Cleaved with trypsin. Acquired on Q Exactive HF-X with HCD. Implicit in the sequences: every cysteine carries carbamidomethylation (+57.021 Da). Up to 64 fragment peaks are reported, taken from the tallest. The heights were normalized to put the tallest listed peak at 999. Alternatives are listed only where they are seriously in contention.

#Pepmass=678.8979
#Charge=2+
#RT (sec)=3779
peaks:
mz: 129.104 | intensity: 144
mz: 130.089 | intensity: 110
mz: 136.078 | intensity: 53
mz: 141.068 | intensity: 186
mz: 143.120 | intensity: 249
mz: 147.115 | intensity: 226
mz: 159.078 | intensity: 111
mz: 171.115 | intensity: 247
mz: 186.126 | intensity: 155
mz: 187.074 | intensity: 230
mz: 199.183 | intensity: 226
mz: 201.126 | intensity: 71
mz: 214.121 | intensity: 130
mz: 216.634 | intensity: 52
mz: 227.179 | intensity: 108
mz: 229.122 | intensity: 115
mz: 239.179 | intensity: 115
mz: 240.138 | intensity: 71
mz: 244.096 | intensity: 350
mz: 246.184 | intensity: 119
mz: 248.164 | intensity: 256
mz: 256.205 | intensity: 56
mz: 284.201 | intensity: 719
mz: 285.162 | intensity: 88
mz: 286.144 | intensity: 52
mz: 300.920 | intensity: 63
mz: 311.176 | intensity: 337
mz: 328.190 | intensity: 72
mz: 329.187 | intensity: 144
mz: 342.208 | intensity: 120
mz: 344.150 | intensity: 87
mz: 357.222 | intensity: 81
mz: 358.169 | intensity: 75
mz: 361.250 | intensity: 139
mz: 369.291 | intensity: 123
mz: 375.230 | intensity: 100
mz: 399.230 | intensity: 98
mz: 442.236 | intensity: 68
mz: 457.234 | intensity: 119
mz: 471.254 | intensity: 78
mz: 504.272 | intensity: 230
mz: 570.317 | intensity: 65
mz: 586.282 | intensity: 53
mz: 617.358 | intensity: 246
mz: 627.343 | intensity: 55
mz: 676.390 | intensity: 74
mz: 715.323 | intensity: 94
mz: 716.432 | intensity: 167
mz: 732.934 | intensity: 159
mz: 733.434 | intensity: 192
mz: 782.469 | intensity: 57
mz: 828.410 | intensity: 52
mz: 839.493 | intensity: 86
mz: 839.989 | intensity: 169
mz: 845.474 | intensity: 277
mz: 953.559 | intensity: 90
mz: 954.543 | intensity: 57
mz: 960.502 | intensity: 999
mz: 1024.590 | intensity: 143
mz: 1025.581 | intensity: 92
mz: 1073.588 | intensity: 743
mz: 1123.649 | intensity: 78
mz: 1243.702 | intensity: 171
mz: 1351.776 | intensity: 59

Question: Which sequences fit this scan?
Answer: LGIIDEVIEEVK 99%

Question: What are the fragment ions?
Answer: 147.12 (y1) | 246.18 (y2) | 375.23 (y3) | 504.27 (y4) | 617.36 (y5) | 716.43 (y6) | 845.47 (y7) | 960.50 (y8) | 1073.59 (y9) | 1243.70 (y11) | 171.12 (b2) | 284.20 (b3) | 129.10 (y1-H2O) | 130.09 (y1-NH3) | 357.22 (y3-H2O) | 143.12 (a2) | 256.21 (a3) | 199.18 (internal-II-CO) | 201.13 (internal-ID-CO) | 227.18 (internal-II) | 229.12 (internal-ID) | 342.21 (internal-IID) | 344.15 (internal-DEV) | 358.17 (internal-IDE) | 399.23 (internal-GIID) | 457.23 (internal-IDEV) | 471.25 (internal-IIDE)
Probably mixed in: ADGINVLDIVAHDNLIITK, charge 3, m/z 678.72; its peaks: 187.07 (b2) | 244.10 (b3) | 248.16 (y2) | 361.25 (y3) | 953.56 (y8) | 1024.59 (y9) | 1351.78 (y12)